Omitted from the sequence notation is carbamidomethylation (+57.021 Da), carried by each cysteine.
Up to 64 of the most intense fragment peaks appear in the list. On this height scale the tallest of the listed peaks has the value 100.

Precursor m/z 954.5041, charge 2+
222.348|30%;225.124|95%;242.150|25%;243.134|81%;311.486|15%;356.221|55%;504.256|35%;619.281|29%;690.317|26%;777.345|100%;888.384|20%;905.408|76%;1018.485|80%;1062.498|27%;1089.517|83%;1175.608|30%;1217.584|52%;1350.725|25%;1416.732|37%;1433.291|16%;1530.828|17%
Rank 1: LENHVLIKSPSAAEM(+15.99)PR - very likely
Calculated mass: 1906.9935 Da | Mass error: +0.1 ppm | Share of listed intensity explained: 43% | Cleavages seen: 5 of 16 | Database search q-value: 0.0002 | Neutral mass: 1906.994 Da
Labelled peaks:
225.124	b2-H2O+
243.134	b2+
619.281	y5+
690.317	y6+
777.345	y7+
1089.517	y10+

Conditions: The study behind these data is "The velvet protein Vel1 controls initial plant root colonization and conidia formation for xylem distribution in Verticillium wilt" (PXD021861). Derived from Verticillium dahliae JR2. Recorded for this sample: strain: JR2; material: mycelium; medium: potato dextrose medium; time: 72 h growth; extract: GFP-Trap affinity pull-down. Digestion protease: trypsin. The measurements were made on Q Exactive HF. The peak lists were processed by MaxQuant, which moves fragments of known charge to their 1+ m/z.